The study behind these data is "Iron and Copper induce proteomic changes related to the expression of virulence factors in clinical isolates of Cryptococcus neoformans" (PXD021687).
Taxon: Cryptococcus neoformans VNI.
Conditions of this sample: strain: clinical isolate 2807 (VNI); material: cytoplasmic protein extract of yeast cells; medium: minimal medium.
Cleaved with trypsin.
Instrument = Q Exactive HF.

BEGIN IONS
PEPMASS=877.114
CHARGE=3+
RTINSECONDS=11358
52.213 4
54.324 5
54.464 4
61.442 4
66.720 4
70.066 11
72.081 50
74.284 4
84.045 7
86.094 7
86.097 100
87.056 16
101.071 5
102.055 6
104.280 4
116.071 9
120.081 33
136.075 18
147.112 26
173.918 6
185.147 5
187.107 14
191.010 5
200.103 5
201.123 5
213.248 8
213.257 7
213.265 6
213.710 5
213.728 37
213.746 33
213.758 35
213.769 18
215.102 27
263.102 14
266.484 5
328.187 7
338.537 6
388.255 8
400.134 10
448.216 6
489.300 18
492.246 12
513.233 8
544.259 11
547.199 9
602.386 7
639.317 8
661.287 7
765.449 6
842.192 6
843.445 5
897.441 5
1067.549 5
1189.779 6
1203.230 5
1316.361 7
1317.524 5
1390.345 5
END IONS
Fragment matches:
- 86.097: Imm-L/I
- 72.081: Imm-V
- 120.081: Imm-F
- 215.102: b2
- 147.112: y1
- 136.075: Imm-Y
- 489.300: y4
- 187.107: a2
- 544.259: b5
- 388.255: y3
- 84.045: Imm-E-H2O
- 328.187: b3
- 602.386: y5
- 765.449: y6
- 102.055: Imm-E
- 101.071: Imm-Q
- 200.103: internal-QA
Rank 1: DVLDTFATDESASVQATLYLTLQK
How sure: 90%
Modifications: none | Chemical formula: C116H185N27O42 | Monoisotopic mass: 2628.3170 Da | Share of listed intensity explained: 48% | Bond coverage: 8 of 23 | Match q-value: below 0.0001 | From protein: Uricase (CNAG_04307, J9VS03) | Protein positions: 228-251 | Species: Cryptococcus neoformans | Observed mass: 2628.320 Da | Order taken from the database: D1-V2, D4-T5, F6-L18, L22-Q23